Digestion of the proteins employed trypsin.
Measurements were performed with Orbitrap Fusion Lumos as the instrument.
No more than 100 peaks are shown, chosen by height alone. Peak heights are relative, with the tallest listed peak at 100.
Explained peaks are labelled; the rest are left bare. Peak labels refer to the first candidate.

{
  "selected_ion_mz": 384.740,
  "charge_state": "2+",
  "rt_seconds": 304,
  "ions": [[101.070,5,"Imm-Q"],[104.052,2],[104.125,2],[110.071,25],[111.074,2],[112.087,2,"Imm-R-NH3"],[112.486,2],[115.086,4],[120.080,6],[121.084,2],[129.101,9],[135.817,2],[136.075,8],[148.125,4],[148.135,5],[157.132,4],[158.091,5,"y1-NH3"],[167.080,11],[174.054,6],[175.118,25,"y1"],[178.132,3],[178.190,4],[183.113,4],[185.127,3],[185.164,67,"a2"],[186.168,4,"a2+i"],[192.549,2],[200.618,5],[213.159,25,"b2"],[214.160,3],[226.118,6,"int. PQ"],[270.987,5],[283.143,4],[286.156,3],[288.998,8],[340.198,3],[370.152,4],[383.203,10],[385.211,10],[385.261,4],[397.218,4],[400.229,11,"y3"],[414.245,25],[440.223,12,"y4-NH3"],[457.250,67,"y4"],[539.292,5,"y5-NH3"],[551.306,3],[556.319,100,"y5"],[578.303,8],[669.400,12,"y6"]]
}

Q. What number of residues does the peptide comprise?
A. Residues: 7.

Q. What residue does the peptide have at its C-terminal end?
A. Arginine, i.e. R.

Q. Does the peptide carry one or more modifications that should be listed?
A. None.

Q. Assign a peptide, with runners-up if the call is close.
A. VLVGPQR (firm, 98%)

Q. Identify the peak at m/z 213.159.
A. For m/z 213.159, the assignment is b2: the first 2 residues (VL), charge 1+.